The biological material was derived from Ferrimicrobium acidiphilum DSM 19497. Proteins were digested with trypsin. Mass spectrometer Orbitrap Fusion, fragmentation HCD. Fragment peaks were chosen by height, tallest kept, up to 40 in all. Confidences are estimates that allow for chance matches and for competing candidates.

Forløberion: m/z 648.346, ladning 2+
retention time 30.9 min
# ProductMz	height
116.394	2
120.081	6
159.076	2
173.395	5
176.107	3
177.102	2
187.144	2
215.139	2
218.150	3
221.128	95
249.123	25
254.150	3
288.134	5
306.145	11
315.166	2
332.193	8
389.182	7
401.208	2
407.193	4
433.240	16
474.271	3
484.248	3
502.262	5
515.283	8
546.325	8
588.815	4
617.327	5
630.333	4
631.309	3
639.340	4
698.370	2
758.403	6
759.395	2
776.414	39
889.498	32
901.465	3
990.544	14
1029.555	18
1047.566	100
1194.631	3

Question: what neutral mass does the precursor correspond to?
1294.677 Da, calculated as (m/z − 1.00728) × 2.

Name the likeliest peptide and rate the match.
TFGTLETLTNAK, probability 0.99

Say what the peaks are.
120.081 [imm(F)] | 159.076 [int. GT] | 187.144 [int. TL-CO] | 215.139 [int. TL] | 218.150 [y2] | 221.128 [a2] | 249.123 [b2] | 288.134 [b3-H2O] | 306.145 [b3] | 315.166 [y3-NH3] | 332.193 [y3] | 389.182 [b4-H2O] | 407.193 [b4] | 433.240 [y4] | 502.262 [b5-H2O] | 515.283 [y10-H2O++] | 546.325 [y5] | 588.815 [y11-H2O++] | 631.309 [b6-H2O] | 639.340 [prec-H2O++] | 758.403 [y7-H2O] | 759.395 [y7-NH3] | 776.414 [y7] | 889.498 [y8] | 990.544 [y9] | 1029.555 [y10-H2O] | 1047.566 [y10] | 1194.631 [y11]

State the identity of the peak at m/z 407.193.
The signal at m/z 407.193 corresponds to b4, namely the first 4 residues (TFGT), charge 1+.

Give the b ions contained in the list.
b2, b3 and b4.

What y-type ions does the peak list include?
y2, y3, y4, y5, y7, y8, y9, y10 and y11.

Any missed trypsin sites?
Zero.